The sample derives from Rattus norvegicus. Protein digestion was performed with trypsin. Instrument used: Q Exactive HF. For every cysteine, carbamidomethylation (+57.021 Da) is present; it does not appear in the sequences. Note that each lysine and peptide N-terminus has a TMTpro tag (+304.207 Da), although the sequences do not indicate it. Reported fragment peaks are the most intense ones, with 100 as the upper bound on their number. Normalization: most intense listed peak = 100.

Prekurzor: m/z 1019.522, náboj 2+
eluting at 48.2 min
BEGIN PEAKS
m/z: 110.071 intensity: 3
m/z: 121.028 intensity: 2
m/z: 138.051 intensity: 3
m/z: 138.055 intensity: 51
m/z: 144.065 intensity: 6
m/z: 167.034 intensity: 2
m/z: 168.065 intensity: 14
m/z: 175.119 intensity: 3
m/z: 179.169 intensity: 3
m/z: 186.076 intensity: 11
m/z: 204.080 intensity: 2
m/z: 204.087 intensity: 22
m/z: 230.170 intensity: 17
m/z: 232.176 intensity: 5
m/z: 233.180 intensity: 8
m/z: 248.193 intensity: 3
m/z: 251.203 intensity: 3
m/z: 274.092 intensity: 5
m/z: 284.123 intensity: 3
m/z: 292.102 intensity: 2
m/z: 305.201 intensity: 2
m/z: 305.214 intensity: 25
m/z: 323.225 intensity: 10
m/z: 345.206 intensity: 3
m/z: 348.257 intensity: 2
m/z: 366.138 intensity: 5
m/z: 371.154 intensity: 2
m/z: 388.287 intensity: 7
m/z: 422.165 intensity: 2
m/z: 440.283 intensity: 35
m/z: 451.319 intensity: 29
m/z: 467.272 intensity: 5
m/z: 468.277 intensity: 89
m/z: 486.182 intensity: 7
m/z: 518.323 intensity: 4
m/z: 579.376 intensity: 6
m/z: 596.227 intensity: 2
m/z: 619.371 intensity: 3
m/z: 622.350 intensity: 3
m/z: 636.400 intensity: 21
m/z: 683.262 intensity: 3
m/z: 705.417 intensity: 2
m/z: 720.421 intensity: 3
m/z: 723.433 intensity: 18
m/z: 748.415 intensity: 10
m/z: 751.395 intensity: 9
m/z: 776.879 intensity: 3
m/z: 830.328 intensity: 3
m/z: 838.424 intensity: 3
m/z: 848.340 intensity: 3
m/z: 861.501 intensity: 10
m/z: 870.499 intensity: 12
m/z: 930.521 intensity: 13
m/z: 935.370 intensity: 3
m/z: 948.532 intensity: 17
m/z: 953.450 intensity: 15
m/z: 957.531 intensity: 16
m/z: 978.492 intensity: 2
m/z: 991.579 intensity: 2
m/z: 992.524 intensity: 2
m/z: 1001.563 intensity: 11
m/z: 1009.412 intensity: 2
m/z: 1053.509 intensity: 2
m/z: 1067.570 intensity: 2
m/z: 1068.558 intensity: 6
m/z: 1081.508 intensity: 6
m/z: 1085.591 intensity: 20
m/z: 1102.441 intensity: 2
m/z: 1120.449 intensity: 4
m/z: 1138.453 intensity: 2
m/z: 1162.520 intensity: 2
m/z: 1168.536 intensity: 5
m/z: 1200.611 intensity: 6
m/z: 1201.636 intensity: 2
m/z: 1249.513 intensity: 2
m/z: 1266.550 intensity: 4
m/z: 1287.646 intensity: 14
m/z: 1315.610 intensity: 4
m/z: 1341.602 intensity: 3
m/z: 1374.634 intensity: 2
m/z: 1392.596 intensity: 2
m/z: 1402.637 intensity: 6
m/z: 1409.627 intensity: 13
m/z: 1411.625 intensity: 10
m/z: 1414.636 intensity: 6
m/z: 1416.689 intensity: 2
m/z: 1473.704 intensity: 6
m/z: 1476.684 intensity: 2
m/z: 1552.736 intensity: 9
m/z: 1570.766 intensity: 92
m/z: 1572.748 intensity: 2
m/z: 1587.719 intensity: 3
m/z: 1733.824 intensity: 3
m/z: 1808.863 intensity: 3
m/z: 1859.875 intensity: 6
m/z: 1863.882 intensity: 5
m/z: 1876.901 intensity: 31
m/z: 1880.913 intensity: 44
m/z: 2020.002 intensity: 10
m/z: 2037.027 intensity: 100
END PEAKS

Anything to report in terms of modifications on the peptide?
Nope.

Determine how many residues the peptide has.
13 amino acid residues.

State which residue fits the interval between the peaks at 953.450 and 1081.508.
The interval measures 128.058 and matches glutamine (Q), residue mass 128.059.

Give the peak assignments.
- y1 +K, 451.319
- y2 +Q, 579.376
- y3 +G, 636.400
- y4 +S, 723.433
- y5 +F, 870.499
- y6 +S, 957.531
- y7 +Q, 1085.591
- y8 +D, 1200.611
- y9 +S, 1287.646
- y10 +E, 1416.689
- y11 +G, 1473.704
- y12 +P, 1570.766
- b1 +Y, 468.277
- b3 +PG, 622.350
- b4 +E, 751.395
- b5 +S, 838.424
- b6 +D, 953.450
- b7 +Q, 1081.508
- b8 +S, 1168.536
- b9 +F, 1315.610
- b10 +S, 1402.637
- b12 +GQ, 1587.719
- y3-NH3, 619.371
- y4-H2O, 705.417
- y7-H2O, 1067.570
- y7-NH3, 1068.558
- y12-H2O, 1552.736
- y12-H2O^2+, 776.879
- a1, 440.283
- a7, 1053.509
- internal PGE, 284.123
- internal PGES, 371.154
- internal PGESD, 486.182
- intact tag, 305.214

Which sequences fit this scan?
YPGESDQSFSGQK (99%)